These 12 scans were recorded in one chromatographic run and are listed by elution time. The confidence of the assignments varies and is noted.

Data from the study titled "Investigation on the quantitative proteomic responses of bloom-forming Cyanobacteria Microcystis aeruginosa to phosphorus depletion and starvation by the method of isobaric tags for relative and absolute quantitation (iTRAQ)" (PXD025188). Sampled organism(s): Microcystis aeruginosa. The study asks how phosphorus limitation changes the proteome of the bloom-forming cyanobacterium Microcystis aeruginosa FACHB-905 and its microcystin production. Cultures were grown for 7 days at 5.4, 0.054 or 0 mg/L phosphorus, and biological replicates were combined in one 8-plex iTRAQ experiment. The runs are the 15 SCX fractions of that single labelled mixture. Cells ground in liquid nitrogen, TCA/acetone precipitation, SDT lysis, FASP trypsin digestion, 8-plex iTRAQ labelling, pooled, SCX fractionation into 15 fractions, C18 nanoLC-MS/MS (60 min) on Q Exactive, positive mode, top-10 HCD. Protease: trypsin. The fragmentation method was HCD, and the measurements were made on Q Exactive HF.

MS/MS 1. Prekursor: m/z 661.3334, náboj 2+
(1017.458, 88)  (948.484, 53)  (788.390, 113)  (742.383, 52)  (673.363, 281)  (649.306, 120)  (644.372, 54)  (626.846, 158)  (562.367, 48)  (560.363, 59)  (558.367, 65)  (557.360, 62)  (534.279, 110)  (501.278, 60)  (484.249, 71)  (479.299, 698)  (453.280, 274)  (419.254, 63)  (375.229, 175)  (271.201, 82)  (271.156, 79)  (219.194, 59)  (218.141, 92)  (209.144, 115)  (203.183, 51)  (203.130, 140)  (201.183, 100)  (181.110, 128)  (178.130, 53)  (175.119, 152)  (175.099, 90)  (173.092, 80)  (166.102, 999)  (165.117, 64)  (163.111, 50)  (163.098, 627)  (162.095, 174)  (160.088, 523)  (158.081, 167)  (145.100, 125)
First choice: [iTRAQ8plex]-NDN[Deamidated]ATPTQR
Posterior probability: 80%
Fragment ions:
(1017.458, 88)[?]  (948.484, 53)[?]  (788.390, 113)[y7]  (742.383, 52)[?]  (673.363, 281)[y6]  (649.306, 120)[b3]  (644.372, 54)[?]  (626.846, 158)[?]  (562.367, 48)[?]  (560.363, 59)[?]  (558.367, 65)[?]  (557.360, 62)[?]  (534.279, 110)[b2]  (501.278, 60)[y4]  (484.249, 71)[y4-NH3]  (479.299, 698)[?]  (453.280, 274)[?]  (419.254, 63)[b1]  (375.229, 175)[?]  (271.201, 82)[?]  (271.156, 79)[?]  (219.194, 59)[?]  (218.141, 92)[?]  (209.144, 115)[?]  (203.183, 51)[?]  (203.130, 140)[?]  (201.183, 100)[?]  (181.110, 128)[?]  (178.130, 53)[?]  (175.119, 152)[y1]  (175.099, 90)[?]  (173.092, 80)[?]  (166.102, 999)[?]  (165.117, 64)[?]  (163.111, 50)[?]  (163.098, 627)[?]  (162.095, 174)[?]  (160.088, 523)[?]  (158.081, 167)[?]  (145.100, 125)[?]

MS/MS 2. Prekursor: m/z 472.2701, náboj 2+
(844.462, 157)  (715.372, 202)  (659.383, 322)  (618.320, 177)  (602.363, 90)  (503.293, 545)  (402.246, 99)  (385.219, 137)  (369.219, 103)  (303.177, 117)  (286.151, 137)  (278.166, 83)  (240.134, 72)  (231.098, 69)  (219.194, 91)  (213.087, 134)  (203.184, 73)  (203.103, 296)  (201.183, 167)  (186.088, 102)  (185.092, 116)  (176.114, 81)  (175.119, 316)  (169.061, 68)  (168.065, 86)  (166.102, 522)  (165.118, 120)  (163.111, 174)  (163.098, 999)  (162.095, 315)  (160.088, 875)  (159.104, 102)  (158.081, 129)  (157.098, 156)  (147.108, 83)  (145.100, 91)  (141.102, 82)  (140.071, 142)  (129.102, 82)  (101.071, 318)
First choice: VGQGVTVQR
Posterior probability: 99%
Precursor error: +1.0 ppm
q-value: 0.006
Species: Microcystis aeruginosa
Order not fixed by the main ion series: none
Fragment ions:
(844.462, 157)[y8]  (715.372, 202)[?]  (659.383, 322)[y6]  (618.320, 177)[?]  (602.363, 90)[y5]  (503.293, 545)[y4]  (402.246, 99)[y3]  (385.219, 137)[y3-NH3]  (369.219, 103)[?]  (303.177, 117)[y2]  (286.151, 137)[y2-NH3]  (278.166, 83)[?]  (240.134, 72)[?]  (231.098, 69)[?]  (219.194, 91)[?]  (213.087, 134)[?]  (203.184, 73)[?]  (203.103, 296)[?]  (201.183, 167)[?]  (186.088, 102)[?]  (185.092, 116)[?]  (176.114, 81)[?]  (175.119, 316)[y1]  (169.061, 68)[?]  (168.065, 86)[?]  (166.102, 522)[?]  (165.118, 120)[?]  (163.111, 174)[?]  (163.098, 999)[?]  (162.095, 315)[?]  (160.088, 875)[?]  (159.104, 102)[?]  (158.081, 129)[?]  (157.098, 156)[b2]  (147.108, 83)[?]  (145.100, 91)[?]  (141.102, 82)[?]  (140.071, 142)[?]  (129.102, 82)[a2]  (101.071, 318)[Q immonium]

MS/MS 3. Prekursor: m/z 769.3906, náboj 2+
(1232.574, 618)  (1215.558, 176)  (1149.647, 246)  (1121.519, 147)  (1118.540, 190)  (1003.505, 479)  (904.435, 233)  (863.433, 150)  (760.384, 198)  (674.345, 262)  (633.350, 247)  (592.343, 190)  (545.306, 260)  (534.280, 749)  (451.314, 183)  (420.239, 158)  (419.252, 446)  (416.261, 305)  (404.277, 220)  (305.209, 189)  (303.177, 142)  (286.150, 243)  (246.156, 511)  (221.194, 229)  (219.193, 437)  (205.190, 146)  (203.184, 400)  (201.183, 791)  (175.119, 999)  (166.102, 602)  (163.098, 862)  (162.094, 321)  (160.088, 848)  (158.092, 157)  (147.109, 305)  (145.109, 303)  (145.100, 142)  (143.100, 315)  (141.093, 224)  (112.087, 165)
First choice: [iTRAQ8plex]-NDVTEEEIQR picked at isotope +1
Posterior probability: 99%
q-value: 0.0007
Order not fixed by the main ion series: T4-E5
Fragment ions:
(1232.574, 618)[?]  (1215.558, 176)[?]  (1149.647, 246)[?]  (1121.519, 147)[b7]  (1118.540, 190)[y9]  (1003.505, 479)[y8]  (904.435, 233)[y7]  (863.433, 150)[b5]  (760.384, 198)[prec-NH3++]  (674.345, 262)[y5]  (633.350, 247)[b3]  (592.343, 190)[?]  (545.306, 260)[y4]  (534.280, 749)[b2]  (451.314, 183)[?]  (420.239, 158)[?]  (419.252, 446)[b1]  (416.261, 305)[y3]  (404.277, 220)[?]  (305.209, 189)[whole tag]  (303.177, 142)[y2]  (286.150, 243)[y2-NH3]  (246.156, 511)[?]  (221.194, 229)[?]  (219.193, 437)[?]  (205.190, 146)[?]  (203.184, 400)[?]  (201.183, 791)[?]  (175.119, 999)[y1]  (166.102, 602)[?]  (163.098, 862)[?]  (162.094, 321)[?]  (160.088, 848)[?]  (158.092, 157)[y1-NH3]  (147.109, 305)[?]  (145.109, 303)[?]  (145.100, 142)[?]  (143.100, 315)[?]  (141.093, 224)[?]  (112.087, 165)[R-NH3 immonium]

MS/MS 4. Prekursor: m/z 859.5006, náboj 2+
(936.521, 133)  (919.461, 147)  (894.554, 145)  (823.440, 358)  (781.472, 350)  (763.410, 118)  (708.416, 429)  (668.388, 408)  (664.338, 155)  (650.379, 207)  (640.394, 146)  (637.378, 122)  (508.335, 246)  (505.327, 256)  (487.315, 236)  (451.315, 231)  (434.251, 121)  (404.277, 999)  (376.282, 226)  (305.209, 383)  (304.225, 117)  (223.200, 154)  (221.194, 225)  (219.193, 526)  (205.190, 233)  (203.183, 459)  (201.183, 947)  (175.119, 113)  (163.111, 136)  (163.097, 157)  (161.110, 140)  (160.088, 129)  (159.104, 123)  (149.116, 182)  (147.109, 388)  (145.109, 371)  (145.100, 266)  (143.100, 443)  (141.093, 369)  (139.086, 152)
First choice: [iTRAQ8plex]-LSYILWGEK[iTRAQ8plex] picked at isotope +1
Posterior probability: 90%
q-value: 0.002
Species: Microcystis aeruginosa
Order not fixed by the main ion series: L1-S2, G7-E8
Fragment ions:
(936.521, 133)[?]  (919.461, 147)[?]  (894.554, 145)[b5]  (823.440, 358)[?]  (781.472, 350)[b4]  (763.410, 118)[?]  (708.416, 429)[?]  (668.388, 408)[b3]  (664.338, 155)[?]  (650.379, 207)[b3-H2O]  (640.394, 146)[a3]  (637.378, 122)[y3]  (508.335, 246)[?]  (505.327, 256)[b2]  (487.315, 236)[b2-H2O]  (451.315, 231)[y1]  (434.251, 121)[?]  (404.277, 999)[?]  (376.282, 226)[?]  (305.209, 383)[whole tag]  (304.225, 117)[?]  (223.200, 154)[?]  (221.194, 225)[?]  (219.193, 526)[?]  (205.190, 233)[?]  (203.183, 459)[?]  (201.183, 947)[?]  (175.119, 113)[?]  (163.111, 136)[?]  (163.097, 157)[?]  (161.110, 140)[?]  (160.088, 129)[?]  (159.104, 123)[?]  (149.116, 182)[?]  (147.109, 388)[?]  (145.109, 371)[?]  (145.100, 266)[?]  (143.100, 443)[?]  (141.093, 369)[?]  (139.086, 152)[?]

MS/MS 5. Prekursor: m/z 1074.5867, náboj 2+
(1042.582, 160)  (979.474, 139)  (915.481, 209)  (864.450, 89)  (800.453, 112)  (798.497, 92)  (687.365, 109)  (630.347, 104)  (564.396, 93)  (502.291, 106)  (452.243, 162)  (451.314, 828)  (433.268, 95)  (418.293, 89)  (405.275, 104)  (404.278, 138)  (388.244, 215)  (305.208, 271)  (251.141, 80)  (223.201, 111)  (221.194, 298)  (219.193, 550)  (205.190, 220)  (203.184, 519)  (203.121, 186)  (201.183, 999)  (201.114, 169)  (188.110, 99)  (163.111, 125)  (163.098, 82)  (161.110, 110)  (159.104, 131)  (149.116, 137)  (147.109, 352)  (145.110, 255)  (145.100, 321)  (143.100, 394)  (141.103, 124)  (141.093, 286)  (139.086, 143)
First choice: [iTRAQ8plex]-M[Oxidation]NQGIDLQESFIK[iTRAQ8plex] picked at isotope +1
Posterior probability: 99%
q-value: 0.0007
Species: Microcystis aeruginosa
Order not fixed by the main ion series: N2-I5, L7-E9, S10-F11
Fragment ions:
(1042.582, 160)[?]  (979.474, 139)[b6]  (915.481, 209)[b6-CH4SO]  (864.450, 89)[b5]  (800.453, 112)[b5-CH4SO]  (798.497, 92)[y4]  (687.365, 109)[b4-CH4SO]  (630.347, 104)[b3-CH4SO]  (564.396, 93)[y2]  (502.291, 106)[b2-CH4SO]  (452.243, 162)[b1]  (451.314, 828)[y1]  (433.268, 95)[?]  (418.293, 89)[?]  (405.275, 104)[?]  (404.278, 138)[?]  (388.244, 215)[?]  (305.208, 271)[whole tag]  (251.141, 80)[?]  (223.201, 111)[?]  (221.194, 298)[?]  (219.193, 550)[?]  (205.190, 220)[?]  (203.184, 519)[?]  (203.121, 186)[?]  (201.183, 999)[?]  (201.114, 169)[?]  (188.110, 99)[?]  (163.111, 125)[?]  (163.098, 82)[?]  (161.110, 110)[?]  (159.104, 131)[?]  (149.116, 137)[?]  (147.109, 352)[?]  (145.110, 255)[?]  (145.100, 321)[?]  (143.100, 394)[?]  (141.103, 124)[?]  (141.093, 286)[?]  (139.086, 143)[?]

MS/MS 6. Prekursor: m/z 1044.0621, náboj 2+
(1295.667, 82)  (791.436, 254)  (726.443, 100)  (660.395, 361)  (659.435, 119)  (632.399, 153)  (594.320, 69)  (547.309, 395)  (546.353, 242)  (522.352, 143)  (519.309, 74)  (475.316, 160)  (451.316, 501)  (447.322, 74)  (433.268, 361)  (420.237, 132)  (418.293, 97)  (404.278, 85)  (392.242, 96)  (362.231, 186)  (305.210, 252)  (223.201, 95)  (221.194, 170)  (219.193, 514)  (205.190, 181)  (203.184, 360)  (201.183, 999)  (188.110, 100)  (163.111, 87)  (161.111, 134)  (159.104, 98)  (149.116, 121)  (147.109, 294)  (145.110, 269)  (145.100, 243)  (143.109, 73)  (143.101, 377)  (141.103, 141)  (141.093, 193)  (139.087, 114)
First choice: no reliable match

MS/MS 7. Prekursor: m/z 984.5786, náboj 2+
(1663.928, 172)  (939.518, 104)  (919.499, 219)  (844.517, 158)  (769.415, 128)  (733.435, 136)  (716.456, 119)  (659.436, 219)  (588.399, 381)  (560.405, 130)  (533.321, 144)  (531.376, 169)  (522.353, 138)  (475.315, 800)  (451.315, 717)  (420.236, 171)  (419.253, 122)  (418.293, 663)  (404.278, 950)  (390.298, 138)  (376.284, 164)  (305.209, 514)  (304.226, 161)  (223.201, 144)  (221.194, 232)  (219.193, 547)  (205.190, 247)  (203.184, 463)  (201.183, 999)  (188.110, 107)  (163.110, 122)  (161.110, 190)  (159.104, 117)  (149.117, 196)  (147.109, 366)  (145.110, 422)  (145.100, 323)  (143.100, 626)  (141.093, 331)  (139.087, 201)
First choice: [iTRAQ8plex]-VAIAGAGLAGLSC[Carbamidomethyl]AK[iTRAQ8plex] picked at isotope +1
Posterior probability: 99%
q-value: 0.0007
Species: Microcystis aeruginosa
Order not fixed by the main ion series: A6-G7, L8-A9, G10-L11, S12-C13
Fragment ions:
(1663.928, 172)[?]  (939.518, 104)[y6]  (919.499, 219)[?]  (844.517, 158)[b7]  (769.415, 128)[y4]  (733.435, 136)[?]  (716.456, 119)[b5]  (659.436, 219)[b4]  (588.399, 381)[b3]  (560.405, 130)[a3]  (533.321, 144)[?]  (531.376, 169)[?]  (522.353, 138)[y2]  (475.315, 800)[b2]  (451.315, 717)[y1]  (420.236, 171)[?]  (419.253, 122)[?]  (418.293, 663)[?]  (404.278, 950)[b1]  (390.298, 138)[?]  (376.284, 164)[a1]  (305.209, 514)[whole tag]  (304.226, 161)[?]  (223.201, 144)[?]  (221.194, 232)[?]  (219.193, 547)[?]  (205.190, 247)[?]  (203.184, 463)[?]  (201.183, 999)[?]  (188.110, 107)[?]  (163.110, 122)[?]  (161.110, 190)[?]  (159.104, 117)[?]  (149.117, 196)[?]  (147.109, 366)[?]  (145.110, 422)[?]  (145.100, 323)[?]  (143.100, 626)[?]  (141.093, 331)[?]  (139.087, 201)[?]

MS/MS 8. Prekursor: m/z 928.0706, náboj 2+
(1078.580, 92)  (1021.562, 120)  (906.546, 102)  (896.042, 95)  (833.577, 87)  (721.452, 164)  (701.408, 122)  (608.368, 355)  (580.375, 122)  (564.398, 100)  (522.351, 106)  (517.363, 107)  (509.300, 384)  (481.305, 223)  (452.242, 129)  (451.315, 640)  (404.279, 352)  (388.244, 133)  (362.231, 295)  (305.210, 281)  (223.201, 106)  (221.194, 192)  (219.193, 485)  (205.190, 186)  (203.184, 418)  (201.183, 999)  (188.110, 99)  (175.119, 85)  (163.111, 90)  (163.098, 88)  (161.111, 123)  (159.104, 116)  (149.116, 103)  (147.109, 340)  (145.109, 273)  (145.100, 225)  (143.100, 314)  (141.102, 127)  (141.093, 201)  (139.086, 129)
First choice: [iTRAQ8plex]-GFVLGQN[Deamidated]GVLLK[iTRAQ8plex] picked at isotope +1
Posterior probability: 90%
Species: Microcystis aeruginosa
Order not fixed by the main ion series: G5-Q6, V9-L10
Fragment ions:
(1078.580, 92)[b8]  (1021.562, 120)[b7]  (906.546, 102)[b6]  (896.042, 95)[?]  (833.577, 87)[y5]  (721.452, 164)[b4]  (701.408, 122)[?]  (608.368, 355)[b3]  (580.375, 122)[a3]  (564.398, 100)[y2]  (522.351, 106)[?]  (517.363, 107)[?]  (509.300, 384)[b2]  (481.305, 223)[a2]  (452.242, 129)[?]  (451.315, 640)[y1]  (404.279, 352)[?]  (388.244, 133)[?]  (362.231, 295)[b1]  (305.210, 281)[whole tag]  (223.201, 106)[?]  (221.194, 192)[?]  (219.193, 485)[?]  (205.190, 186)[?]  (203.184, 418)[?]  (201.183, 999)[?]  (188.110, 99)[?]  (175.119, 85)[?]  (163.111, 90)[?]  (163.098, 88)[?]  (161.111, 123)[?]  (159.104, 116)[?]  (149.116, 103)[?]  (147.109, 340)[?]  (145.109, 273)[?]  (145.100, 225)[?]  (143.100, 314)[?]  (141.102, 127)[?]  (141.093, 201)[?]  (139.086, 129)[?]

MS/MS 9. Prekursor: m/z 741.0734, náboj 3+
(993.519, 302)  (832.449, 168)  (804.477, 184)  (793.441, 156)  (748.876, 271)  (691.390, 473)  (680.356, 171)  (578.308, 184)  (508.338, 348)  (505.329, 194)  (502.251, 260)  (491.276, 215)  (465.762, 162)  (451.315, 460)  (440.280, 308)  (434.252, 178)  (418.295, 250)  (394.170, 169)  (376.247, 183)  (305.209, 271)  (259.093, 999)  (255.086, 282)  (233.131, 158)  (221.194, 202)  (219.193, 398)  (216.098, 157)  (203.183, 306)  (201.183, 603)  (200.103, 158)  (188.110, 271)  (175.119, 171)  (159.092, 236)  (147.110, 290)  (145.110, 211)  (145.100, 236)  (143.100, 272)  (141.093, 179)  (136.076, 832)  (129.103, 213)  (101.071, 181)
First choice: [iTRAQ8plex]-M[Oxidation]EVIAEIYQSDIGK[iTRAQ8plex] picked at isotope +1
Posterior probability: 65%
Fragment ions:
(993.519, 302)[b6]  (832.449, 168)[?]  (804.477, 184)[?]  (793.441, 156)[b4]  (748.876, 271)[?]  (691.390, 473)[?]  (680.356, 171)[b3]  (578.308, 184)[?]  (508.338, 348)[y2]  (505.329, 194)[?]  (502.251, 260)[?]  (491.276, 215)[?]  (465.762, 162)[?]  (451.315, 460)[y1]  (440.280, 308)[?]  (434.252, 178)[?]  (418.295, 250)[?]  (394.170, 169)[?]  (376.247, 183)[?]  (305.209, 271)[whole tag]  (259.093, 999)[?]  (255.086, 282)[?]  (233.131, 158)[?]  (221.194, 202)[?]  (219.193, 398)[?]  (216.098, 157)[?]  (203.183, 306)[?]  (201.183, 603)[?]  (200.103, 158)[?]  (188.110, 271)[?]  (175.119, 171)[?]  (159.092, 236)[?]  (147.110, 290)[?]  (145.110, 211)[?]  (145.100, 236)[?]  (143.100, 272)[?]  (141.093, 179)[?]  (136.076, 832)[Y immonium]  (129.103, 213)[?]  (101.071, 181)[Q immonium]

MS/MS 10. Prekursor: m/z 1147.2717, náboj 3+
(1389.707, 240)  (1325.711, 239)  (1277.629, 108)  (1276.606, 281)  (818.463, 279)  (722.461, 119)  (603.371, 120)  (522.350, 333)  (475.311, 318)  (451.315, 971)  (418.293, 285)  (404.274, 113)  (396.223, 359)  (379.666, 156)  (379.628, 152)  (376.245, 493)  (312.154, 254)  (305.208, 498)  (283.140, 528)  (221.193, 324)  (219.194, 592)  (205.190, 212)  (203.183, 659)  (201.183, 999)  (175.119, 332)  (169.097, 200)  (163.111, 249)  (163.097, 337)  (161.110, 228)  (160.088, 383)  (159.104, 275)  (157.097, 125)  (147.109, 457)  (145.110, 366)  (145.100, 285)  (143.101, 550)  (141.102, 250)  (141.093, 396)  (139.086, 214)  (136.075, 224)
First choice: [iTRAQ8plex]-AVQTGGPSGGC[Carbamidomethyl]IPANLLDTPVDYESLAK[iTRAQ8plex] picked at isotope +1
Posterior probability: 85%
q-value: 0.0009
Species: Microcystis aeruginosa
Order not fixed by the main ion series: T4-G6, P7-C11, P13-T19, P20-E24, S25-L26
Fragment ions:
(1389.707, 240)[b12]  (1325.711, 239)[y9]  (1277.629, 108)[?]  (1276.606, 281)[b11]  (818.463, 279)[b6]  (722.461, 119)[y4]  (603.371, 120)[b3]  (522.350, 333)[y2]  (475.311, 318)[b2]  (451.315, 971)[y1]  (418.293, 285)[?]  (404.274, 113)[?]  (396.223, 359)[internal IPAN]  (379.666, 156)[?]  (379.628, 152)[?]  (376.245, 493)[b1]  (312.154, 254)[internal PVD]  (305.208, 498)[whole tag]  (283.140, 528)[?]  (221.193, 324)[?]  (219.194, 592)[?]  (205.190, 212)[?]  (203.183, 659)[?]  (201.183, 999)[?]  (175.119, 332)[?]  (169.097, 200)[?]  (163.111, 249)[?]  (163.097, 337)[?]  (161.110, 228)[?]  (160.088, 383)[?]  (159.104, 275)[?]  (157.097, 125)[?]  (147.109, 457)[?]  (145.110, 366)[?]  (145.100, 285)[?]  (143.101, 550)[?]  (141.102, 250)[?]  (141.093, 396)[?]  (139.086, 214)[?]  (136.075, 224)[Y immonium]

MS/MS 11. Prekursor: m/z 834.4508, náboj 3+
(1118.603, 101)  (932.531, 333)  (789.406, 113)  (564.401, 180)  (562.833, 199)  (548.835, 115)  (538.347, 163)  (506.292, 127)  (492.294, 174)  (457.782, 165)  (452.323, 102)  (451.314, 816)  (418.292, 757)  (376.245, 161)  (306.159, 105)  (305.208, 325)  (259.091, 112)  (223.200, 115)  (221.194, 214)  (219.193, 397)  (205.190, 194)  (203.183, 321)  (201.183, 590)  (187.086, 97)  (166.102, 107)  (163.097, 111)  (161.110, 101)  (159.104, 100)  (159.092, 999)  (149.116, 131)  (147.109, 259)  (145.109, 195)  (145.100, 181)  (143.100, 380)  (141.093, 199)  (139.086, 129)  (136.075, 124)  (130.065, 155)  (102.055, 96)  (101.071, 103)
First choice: [iTRAQ8plex]-LGTQEVWFWQDNQLK[iTRAQ8plex] picked at isotope +1
Posterior probability: 65%
Fragment ions:
(1118.603, 101)[b7]  (932.531, 333)[b6]  (789.406, 113)[?]  (564.401, 180)[y2]  (562.833, 199)[?]  (548.835, 115)[?]  (538.347, 163)[?]  (506.292, 127)[?]  (492.294, 174)[?]  (457.782, 165)[?]  (452.323, 102)[?]  (451.314, 816)[y1]  (418.292, 757)[b1]  (376.245, 161)[?]  (306.159, 105)[?]  (305.208, 325)[whole tag]  (259.091, 112)[?]  (223.200, 115)[?]  (221.194, 214)[?]  (219.193, 397)[?]  (205.190, 194)[?]  (203.183, 321)[?]  (201.183, 590)[?]  (187.086, 97)[?]  (166.102, 107)[?]  (163.097, 111)[?]  (161.110, 101)[?]  (159.104, 100)[?]  (159.092, 999)[W immonium]  (149.116, 131)[?]  (147.109, 259)[?]  (145.109, 195)[?]  (145.100, 181)[?]  (143.100, 380)[?]  (141.093, 199)[?]  (139.086, 129)[?]  (136.075, 124)[?]  (130.065, 155)[?]  (102.055, 96)[E immonium]  (101.071, 103)[Q immonium]

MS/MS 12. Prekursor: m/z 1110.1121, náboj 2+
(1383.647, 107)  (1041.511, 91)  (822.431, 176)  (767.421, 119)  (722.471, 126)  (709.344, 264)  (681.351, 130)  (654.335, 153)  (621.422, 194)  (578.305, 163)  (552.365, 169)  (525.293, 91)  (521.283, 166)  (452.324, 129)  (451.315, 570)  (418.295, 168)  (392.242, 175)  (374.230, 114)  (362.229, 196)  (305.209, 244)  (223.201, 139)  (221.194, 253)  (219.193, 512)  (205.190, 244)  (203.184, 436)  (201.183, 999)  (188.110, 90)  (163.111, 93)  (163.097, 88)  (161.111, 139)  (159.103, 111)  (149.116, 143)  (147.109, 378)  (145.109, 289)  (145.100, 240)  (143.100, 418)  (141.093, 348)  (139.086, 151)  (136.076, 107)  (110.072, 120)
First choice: [iTRAQ8plex]-SEGMIC[Carbamidomethyl]SLAELGLTK[iTRAQ8plex] picked at isotope +2
Posterior probability: 99%
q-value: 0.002
Species: Microcystis aeruginosa
Order not fixed by the main ion series: C6-L11, G12-L13
Fragment ions:
(1383.647, 107)[?]  (1041.511, 91)[?]  (822.431, 176)[b5]  (767.421, 119)[?]  (722.471, 126)[y4]  (709.344, 264)[b4]  (681.351, 130)[a4]  (654.335, 153)[?]  (621.422, 194)[?]  (578.305, 163)[b3]  (552.365, 169)[y2]  (525.293, 91)[?]  (521.283, 166)[b2]  (452.324, 129)[?]  (451.315, 570)[y1]  (418.295, 168)[?]  (392.242, 175)[b1]  (374.230, 114)[?]  (362.229, 196)[?]  (305.209, 244)[whole tag]  (223.201, 139)[?]  (221.194, 253)[?]  (219.193, 512)[?]  (205.190, 244)[?]  (203.184, 436)[?]  (201.183, 999)[?]  (188.110, 90)[?]  (163.111, 93)[?]  (163.097, 88)[?]  (161.111, 139)[?]  (159.103, 111)[?]  (149.116, 143)[?]  (147.109, 378)[?]  (145.109, 289)[?]  (145.100, 240)[?]  (143.100, 418)[?]  (141.093, 348)[?]  (139.086, 151)[?]  (136.076, 107)[?]  (110.072, 120)[?]